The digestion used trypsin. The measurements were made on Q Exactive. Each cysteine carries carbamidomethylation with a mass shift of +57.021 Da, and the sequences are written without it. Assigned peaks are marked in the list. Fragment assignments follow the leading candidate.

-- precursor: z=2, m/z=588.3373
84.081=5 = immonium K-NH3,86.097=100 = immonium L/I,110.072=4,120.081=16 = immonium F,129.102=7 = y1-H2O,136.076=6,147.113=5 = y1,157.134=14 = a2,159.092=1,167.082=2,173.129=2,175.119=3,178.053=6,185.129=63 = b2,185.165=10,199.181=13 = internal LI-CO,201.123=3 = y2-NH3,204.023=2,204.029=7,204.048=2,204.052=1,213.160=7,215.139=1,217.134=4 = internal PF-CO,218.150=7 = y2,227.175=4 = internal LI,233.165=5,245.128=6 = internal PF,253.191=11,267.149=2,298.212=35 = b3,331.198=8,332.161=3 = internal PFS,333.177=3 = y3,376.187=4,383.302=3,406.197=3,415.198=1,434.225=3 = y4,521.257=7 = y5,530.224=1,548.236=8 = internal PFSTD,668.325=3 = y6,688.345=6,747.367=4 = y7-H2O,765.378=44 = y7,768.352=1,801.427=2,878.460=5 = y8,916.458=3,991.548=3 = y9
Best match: IALIPFSTDAK - high
Modifications: none
Molecular formula: C55H90N12O16
Precursor error: +0.2 ppm
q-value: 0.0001
Precursor neutral mass: 1174.660 Da
Order not shown by the fragments: I1-A2